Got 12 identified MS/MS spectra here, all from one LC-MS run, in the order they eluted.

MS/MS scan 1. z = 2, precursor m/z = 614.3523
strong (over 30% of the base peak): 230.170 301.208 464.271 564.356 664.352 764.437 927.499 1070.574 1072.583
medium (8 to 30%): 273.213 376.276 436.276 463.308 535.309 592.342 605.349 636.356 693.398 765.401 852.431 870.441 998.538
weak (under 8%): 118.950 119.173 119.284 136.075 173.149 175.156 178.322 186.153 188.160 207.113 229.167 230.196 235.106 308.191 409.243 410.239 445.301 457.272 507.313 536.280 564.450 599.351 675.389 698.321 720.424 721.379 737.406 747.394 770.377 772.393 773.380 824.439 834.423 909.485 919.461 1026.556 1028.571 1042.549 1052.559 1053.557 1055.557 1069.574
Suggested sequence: [TMT6plex]-AYAETSK[TMT6plex] (very strong, 99%)
Theoretical neutral mass: 1226.6912 Da; Intensity explained: 67%; Bond coverage: 6 of 6; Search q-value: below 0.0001; Organism: Homo sapiens
Interpreted peaks: intact tag at 230.170, b1 at 301.208, y6 at 927.499, b4 at 664.352, b2 at 464.271, y3 at 564.356, y5 at 764.437, a1 at 273.213, b3 at 535.309, y4 at 693.398, y2 at 463.308, y1 at 376.276, b5 at 765.401, a2 at 436.276, a4 at 636.356, b6 at 852.431, precursor-18^2 at 605.349, a3 at 507.313, y4-18 at 675.389, a5 at 737.406, imm(Y) at 136.075, b5-18 at 747.394, int. YA-28 at 207.113, b6-18 at 834.423, y6-18 at 909.485, y2-18 at 445.301, a6 at 824.439, int. YA at 235.106

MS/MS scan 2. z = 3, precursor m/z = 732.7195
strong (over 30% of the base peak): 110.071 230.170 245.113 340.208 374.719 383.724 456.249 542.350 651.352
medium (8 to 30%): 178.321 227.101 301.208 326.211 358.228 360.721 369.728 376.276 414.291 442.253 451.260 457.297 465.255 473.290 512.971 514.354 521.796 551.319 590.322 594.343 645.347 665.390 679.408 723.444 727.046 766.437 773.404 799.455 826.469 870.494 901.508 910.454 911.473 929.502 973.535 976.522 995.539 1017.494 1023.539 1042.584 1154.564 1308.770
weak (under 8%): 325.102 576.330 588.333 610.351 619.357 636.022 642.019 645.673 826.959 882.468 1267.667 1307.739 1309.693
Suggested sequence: [TMT6plex]-ALQHSYLHK[TMT6plex]DEGNPE (very strong, 99%)
Theoretical neutral mass: 2195.1377 Da; Intensity explained: 65%; Bond coverage: 10 of 14; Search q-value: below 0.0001; Organism: Homo sapiens
Interpreted peaks: b3 at 542.350, b5^2 at 383.724, y2 at 245.113, b5-18^2 at 374.719, intact tag at 230.170, imm(H) at 110.071, b4^2 at 340.208, b6-18^2 at 456.249, b13^2 at 976.522, b2 at 414.291, b4 at 679.408, b7 at 1042.584, b6^2 at 465.255, b5 at 766.437, b6 at 929.502, b10^2 at 826.469, b1 at 301.208, y7 at 1017.494, int. K[TMT6plex]D at 473.290, a3 at 514.354, b8^2 at 590.322, precursor-17^3 at 727.046, y8 at 1154.564, b7^2 at 521.796, y2-18 at 227.101, a6 at 901.508, b11-17^2 at 882.468, int. HK[TMT6plex]D at 610.351

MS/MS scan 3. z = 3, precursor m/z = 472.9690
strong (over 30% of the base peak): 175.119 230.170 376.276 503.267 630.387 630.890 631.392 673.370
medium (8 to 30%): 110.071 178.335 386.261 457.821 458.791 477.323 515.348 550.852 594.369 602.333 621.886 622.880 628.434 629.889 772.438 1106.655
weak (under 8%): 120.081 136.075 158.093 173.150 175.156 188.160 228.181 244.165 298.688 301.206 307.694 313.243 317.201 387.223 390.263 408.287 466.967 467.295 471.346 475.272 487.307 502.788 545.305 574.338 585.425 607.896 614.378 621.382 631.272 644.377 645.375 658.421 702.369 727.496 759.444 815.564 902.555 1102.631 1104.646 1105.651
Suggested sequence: [TMT6plex]-SGEVAVLK[TMT6plex]R (very strong, 99%)
Theoretical neutral mass: 1415.8866 Da; Intensity explained: 40%; Bond coverage: 6 of 8; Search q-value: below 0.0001; Organism: Homo sapiens
Interpreted peaks: intact tag at 230.170, b5 at 673.370, y1 at 175.119, b3 at 503.267, b4 at 602.333, y6^2 at 457.821, b6 at 772.438, y3-17 at 628.434, y2-17 at 515.348, y8^2 at 550.852, a5 at 645.375, b1 at 317.201, precursor-17^3 at 467.295, y4-17 at 727.496, precursor-18^3 at 466.967, a3 at 475.272, y1-17 at 158.093, a4 at 574.338, y5^2 at 408.287, y5 at 815.564

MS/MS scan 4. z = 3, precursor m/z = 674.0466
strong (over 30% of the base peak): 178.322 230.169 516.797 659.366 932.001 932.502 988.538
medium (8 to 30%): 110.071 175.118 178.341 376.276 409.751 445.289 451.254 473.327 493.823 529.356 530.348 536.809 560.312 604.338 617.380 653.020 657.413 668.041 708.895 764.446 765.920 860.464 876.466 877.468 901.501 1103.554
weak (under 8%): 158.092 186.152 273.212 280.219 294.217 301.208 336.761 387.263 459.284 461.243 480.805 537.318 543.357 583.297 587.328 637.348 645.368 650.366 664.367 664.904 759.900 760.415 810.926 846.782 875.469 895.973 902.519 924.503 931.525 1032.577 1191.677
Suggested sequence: [TMT6plex]-AC[Carbamidomethyl]K[TMT6plex]VDSPTVNTTLR (very strong, 99%)
Theoretical neutral mass: 2019.1189 Da; Intensity explained: 46%; Bond coverage: 10 of 13; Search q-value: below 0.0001; Organism: Homo sapiens
Interpreted peaks: b5^2 at 516.797, intact tag at 230.169, y9 at 988.538, b8^2 at 659.366, y8 at 901.501, y1 at 175.118, b9^2 at 708.895, b6^2 at 560.312, precursor-18^3 at 668.041, y10 at 1103.554, y8^2 at 451.254, b10^2 at 765.920, y13^2 at 860.464, y5 at 604.338, b3^2 at 409.751, b8-18^2 at 650.366, b4^2 at 459.284, b5 at 1032.577, b1 at 301.208, a1 at 273.212, b2 at 461.243, y1-17 at 158.092

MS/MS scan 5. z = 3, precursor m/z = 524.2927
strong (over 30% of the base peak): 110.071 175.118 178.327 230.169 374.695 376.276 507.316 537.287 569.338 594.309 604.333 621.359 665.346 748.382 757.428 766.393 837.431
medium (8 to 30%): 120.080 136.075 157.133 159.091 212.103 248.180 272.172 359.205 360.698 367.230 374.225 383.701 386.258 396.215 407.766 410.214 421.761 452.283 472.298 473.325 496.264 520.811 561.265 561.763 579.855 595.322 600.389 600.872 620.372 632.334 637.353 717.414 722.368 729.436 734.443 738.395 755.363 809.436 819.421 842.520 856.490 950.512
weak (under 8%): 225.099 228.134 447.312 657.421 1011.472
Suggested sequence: [TMT6plex]-SGYGATALNMK[TMT6plex] (very strong, 99%)
Theoretical neutral mass: 1569.8591 Da; Intensity explained: 57%; Bond coverage: 9 of 10; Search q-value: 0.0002; Organism: Homo sapiens
Interpreted peaks: y1 at 376.276, intact tag at 230.169, y3 at 621.359, b4 at 594.309, b7 at 837.431, b6-18 at 748.382, b5 at 665.346, b6 at 766.393, y2 at 507.316, y3-17 at 604.333, b3 at 537.287, y4 at 734.443, a5 at 637.353, imm(Y) at 136.075, a7 at 809.436, b7-18 at 819.421, y4-17 at 717.414, a6 at 738.395, b2 at 374.225, b8 at 950.512, int. LN at 228.134

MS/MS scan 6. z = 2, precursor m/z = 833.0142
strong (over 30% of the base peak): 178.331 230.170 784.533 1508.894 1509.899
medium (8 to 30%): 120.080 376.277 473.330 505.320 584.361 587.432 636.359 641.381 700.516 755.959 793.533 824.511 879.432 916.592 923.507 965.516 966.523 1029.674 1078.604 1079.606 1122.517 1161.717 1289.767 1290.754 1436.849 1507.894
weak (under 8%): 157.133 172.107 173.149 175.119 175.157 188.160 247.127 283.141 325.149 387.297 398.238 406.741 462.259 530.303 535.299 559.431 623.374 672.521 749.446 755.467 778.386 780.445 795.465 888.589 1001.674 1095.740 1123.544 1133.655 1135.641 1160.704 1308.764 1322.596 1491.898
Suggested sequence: [TMT6plex]-K[TMT6plex]LSEIMEK[TMT6plex] (very strong, 99%)
Theoretical neutral mass: 1664.0151 Da; Intensity explained: 42%; Bond coverage: 6 of 7; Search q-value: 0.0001; Organism: Homo sapiens
Interpreted peaks: intact tag at 230.170, b1 at 587.432, y1 at 376.277, b4 at 916.592, y7+i at 1079.606, y6+i at 966.523, y7 at 1078.604, b5 at 1029.674, y2 at 505.320, y6 at 965.516, y3 at 636.359, precursor-17^2 at 824.511, b2 at 700.516, b7 at 1289.767, b6+i at 1161.717, a5 at 1001.674, y4 at 749.446, a4 at 888.589, a1 at 559.431, b6 at 1160.704, a2 at 672.521

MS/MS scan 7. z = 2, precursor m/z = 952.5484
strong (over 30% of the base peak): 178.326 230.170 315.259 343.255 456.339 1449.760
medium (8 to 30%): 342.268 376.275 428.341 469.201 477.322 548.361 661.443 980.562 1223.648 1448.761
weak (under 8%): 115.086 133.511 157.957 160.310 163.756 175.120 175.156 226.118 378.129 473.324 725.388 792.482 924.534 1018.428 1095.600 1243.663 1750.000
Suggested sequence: [TMT6plex]-IIPQGADSTMLATK[TMT6plex] (very strong, 99%)
Theoretical neutral mass: 1903.0854 Da; Intensity explained: 85%; Bond coverage: 10 of 13; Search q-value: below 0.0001; Organism: Homo sapiens
Interpreted peaks: b1 at 343.255, b2 at 456.339, intact tag at 230.170, y12+i at 1449.760, a1 at 315.259, y12 at 1448.761, y2 at 477.322, y1 at 376.275, y7 at 980.562, y4 at 661.443, y3 at 548.361, a2 at 428.341, y10 at 1223.648, int. PQGAD at 469.201, y5 at 792.482, b7 at 924.534, int. PQ at 226.118, y8 at 1095.600, b10 at 1243.663

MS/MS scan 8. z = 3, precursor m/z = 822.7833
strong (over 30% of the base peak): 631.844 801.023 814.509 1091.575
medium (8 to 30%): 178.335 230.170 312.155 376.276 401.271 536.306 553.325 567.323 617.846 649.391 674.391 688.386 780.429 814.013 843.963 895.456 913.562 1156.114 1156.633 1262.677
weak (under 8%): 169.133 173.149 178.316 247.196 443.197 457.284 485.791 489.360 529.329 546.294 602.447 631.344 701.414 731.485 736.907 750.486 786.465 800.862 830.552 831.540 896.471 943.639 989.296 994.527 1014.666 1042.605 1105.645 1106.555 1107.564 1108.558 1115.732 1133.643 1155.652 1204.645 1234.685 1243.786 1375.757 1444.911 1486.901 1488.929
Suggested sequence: [TMT6plex]-YK[TMT6plex]YGYEIPVDMLC[Carbamidomethyl]K[TMT6plex] (very strong, 99%)
Theoretical neutral mass: 2465.3307 Da; Intensity explained: 57%; Bond coverage: 12 of 13; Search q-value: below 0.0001; Organism: Homo sapiens
Interpreted peaks: b6^2 at 631.844, y7 at 1091.575, intact tag at 230.170, b7^2 at 688.386, y2 at 536.306, y1 at 376.276, y5 at 895.456, b6 at 1262.677, b5^2 at 567.323, y4 at 780.429, b10^2 at 843.963, int. PVD at 312.155, y3 at 649.391, b3 at 913.562, y6 at 994.527, b7 at 1375.757, b4^2 at 485.791, a6 at 1234.685, b5 at 1133.643, int. PVDM at 443.197, y8 at 1204.645, b2 at 750.486, y7^2 at 546.294, b8^2 at 736.907, a5 at 1105.645, b3^2 at 457.284

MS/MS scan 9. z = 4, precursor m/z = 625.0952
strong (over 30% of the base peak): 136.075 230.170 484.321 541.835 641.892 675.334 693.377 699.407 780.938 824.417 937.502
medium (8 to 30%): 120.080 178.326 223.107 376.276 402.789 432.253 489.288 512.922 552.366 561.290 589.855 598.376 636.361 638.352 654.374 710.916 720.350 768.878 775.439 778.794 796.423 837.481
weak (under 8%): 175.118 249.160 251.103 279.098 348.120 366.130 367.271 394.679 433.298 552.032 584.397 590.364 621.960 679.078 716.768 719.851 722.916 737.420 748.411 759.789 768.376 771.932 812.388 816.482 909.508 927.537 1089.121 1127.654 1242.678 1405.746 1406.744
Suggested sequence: [TMT6plex]-TTGFGMIYDSLDYAK[TMT6plex]K[TMT6plex] (very strong, 99%)
Theoretical neutral mass: 2496.3543 Da; Intensity explained: 70%; Bond coverage: 13 of 15; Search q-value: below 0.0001; Organism: Homo sapiens
Interpreted peaks: b6 at 824.417, b5 at 693.377, y9^2 at 780.938, y5^2 at 541.835, y8^2 at 699.407, y7^2 at 641.892, y4^2 at 484.321, imm(Y) at 136.075, b7 at 937.502, intact tag at 230.170, y6^2 at 598.376, a6 at 796.423, y1 at 376.276, y3^2 at 402.789, imm(F) at 120.080, b3 at 489.288, b4 at 636.361, y10^2 at 837.481, y9-18^2 at 771.932, int. YD at 279.098, y2^2 at 367.271, int. YD-28 at 251.103, a7 at 909.508, int. YDS-18 at 348.120, int. YDS at 366.130

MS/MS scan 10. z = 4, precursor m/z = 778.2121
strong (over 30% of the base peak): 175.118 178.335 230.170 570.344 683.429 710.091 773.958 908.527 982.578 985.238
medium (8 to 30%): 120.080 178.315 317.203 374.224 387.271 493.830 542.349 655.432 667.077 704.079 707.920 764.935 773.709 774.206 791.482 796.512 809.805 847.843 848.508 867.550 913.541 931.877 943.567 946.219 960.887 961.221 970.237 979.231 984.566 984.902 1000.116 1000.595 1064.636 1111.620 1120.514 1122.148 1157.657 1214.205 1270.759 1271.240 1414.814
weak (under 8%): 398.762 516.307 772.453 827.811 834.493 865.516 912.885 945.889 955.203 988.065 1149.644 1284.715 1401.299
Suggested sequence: [TMT6plex]-SGPVILADEIK[TMT6plex]NPAMEK[TMT6plex]LELVR (very strong, 99%)
Theoretical neutral mass: 3108.8189 Da; Intensity explained: 70%; Bond coverage: 17 of 21; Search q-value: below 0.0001; Organism: Homo sapiens
Interpreted peaks: y14^3 at 710.091, b5 at 683.429, intact tag at 230.170, b4 at 570.344, y1 at 175.118, precursor-17^4 at 773.958, b8 at 982.578, b19^3 at 908.527, precursor-17^4+i at 774.206, b21^3 at 979.231, b12^2 at 848.508, y17^2 at 1214.205, y10^2 at 707.920, y16^2 at 1157.657, y12^2 at 943.567, y3 at 387.271, y13^3 at 667.077, b2 at 374.224, y11^2 at 764.935, b20^3 at 946.219, b1 at 317.203, b9 at 1111.620, precursor-18^4 at 773.709, b11^2 at 791.482, y21^3 at 931.877, y6^2 at 493.830, b6 at 796.512, y10 at 1414.814, y15^2 at 1122.148, y17^3 at 809.805, y14^2 at 1064.636, a5 at 655.432, a4 at 542.349, y18^2 at 1270.759, b7 at 867.550, y13^2 at 1000.116, b17^3 at 827.811, b18^3 at 865.516, y20^3 at 912.885, y4 at 516.307

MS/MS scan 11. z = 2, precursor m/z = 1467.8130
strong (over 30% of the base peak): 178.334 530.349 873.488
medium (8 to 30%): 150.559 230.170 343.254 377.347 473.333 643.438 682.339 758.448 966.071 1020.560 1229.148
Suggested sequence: [TMT6plex]-LQTSVDFPLENLDLSQYVIGPK[TMT6plex] (strong, 90%)
Theoretical neutral mass: 2933.6156 Da; Intensity explained: 61%; Bond coverage: 7 of 21; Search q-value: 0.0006; Organism: Homo sapiens
Interpreted peaks: y3 at 530.349, b6 at 873.488, b7 at 1020.560, intact tag at 230.170, y2 at 473.333, b5 at 758.448, b1 at 343.254, y4 at 643.438, int. PLENLD at 682.339

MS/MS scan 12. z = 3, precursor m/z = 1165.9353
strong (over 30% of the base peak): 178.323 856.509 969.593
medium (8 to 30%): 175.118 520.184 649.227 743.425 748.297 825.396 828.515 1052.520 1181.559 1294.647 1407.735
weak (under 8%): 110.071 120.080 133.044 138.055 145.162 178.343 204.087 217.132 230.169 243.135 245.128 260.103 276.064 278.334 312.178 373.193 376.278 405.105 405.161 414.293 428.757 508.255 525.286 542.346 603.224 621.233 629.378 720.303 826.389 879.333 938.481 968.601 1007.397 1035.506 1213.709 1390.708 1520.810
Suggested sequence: [TMT6plex]-ALQSNIIPFC[Carbamidomethyl]DEVMQLLLENLGNENVHR (very strong, 99%)
Theoretical neutral mass: 3494.7853 Da; Intensity explained: 79%; Bond coverage: 17 of 27; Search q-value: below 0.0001; Organism: Homo sapiens
Interpreted peaks: b7 at 969.593, b6 at 856.509, b5 at 743.425, int. PFC[Carbamidomethyl]DE at 649.227, y10 at 1181.559, y9 at 1052.520, y11 at 1294.647, y7 at 825.396, int. PFC[Carbamidomethyl]D at 520.184, int. PFC[Carbamidomethyl]DEV at 748.297, y12 at 1407.735, a6 at 828.515, y1 at 175.118, intact tag at 230.169, y13 at 1520.810, int. C[Carbamidomethyl]DE at 405.105, b3 at 542.346, y8 at 938.481, int. PFC[Carbamidomethyl] at 405.161, imm(F) at 120.080, y4 at 525.286, y2 at 312.178, b4 at 629.378, b9 at 1213.709, int. PF-28 at 217.132, b2 at 414.293, y9-17 at 1035.506, int. PF at 245.128, int. LE at 243.135, y12-17 at 1390.708, int. C[Carbamidomethyl]D at 276.064, imm(C(cam)) at 133.044, y4-17 at 508.255, imm(H) at 110.071

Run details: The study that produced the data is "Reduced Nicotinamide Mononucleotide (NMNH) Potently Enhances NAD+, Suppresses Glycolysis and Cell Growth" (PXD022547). The biological source of the sample is Homo sapiens. Sample details: material: cultured cells. The digesting enzyme was trypsin. Recorded with HCD fragmentation (instrument: Orbitrap Fusion Lumos).